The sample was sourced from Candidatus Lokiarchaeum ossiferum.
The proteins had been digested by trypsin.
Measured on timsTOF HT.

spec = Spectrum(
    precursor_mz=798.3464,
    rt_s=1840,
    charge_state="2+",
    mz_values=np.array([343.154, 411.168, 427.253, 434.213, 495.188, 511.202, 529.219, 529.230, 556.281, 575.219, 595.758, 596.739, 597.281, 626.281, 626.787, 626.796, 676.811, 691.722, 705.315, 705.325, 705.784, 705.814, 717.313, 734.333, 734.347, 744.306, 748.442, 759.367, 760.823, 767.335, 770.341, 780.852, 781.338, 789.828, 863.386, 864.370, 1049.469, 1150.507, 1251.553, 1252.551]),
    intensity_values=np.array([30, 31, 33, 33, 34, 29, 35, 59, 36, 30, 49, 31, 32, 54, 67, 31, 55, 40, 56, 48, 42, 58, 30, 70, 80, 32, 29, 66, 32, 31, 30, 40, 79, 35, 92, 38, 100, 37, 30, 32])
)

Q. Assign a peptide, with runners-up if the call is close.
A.
- GEGTTTWEHYQMR (confident, 99%)

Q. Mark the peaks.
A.
ion	m/z
y3+	434.213
b6-H2O+	529.230
y4+	597.281
y9++	626.281
y9++ 13C	626.787
y10++	676.811
y11++	705.315
y11++ 13C	705.814
y5-NH3+	717.313
y5+	734.347
y12-H2O++	760.823
precursor-NH3++	789.828
y6+	863.386
y7+	1049.469
y8+	1150.507
y9+	1251.553
y9+ 13C	1252.551

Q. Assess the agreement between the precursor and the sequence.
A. Since the calculated m/z is 798.3490, the error works out to -3.3 ppm.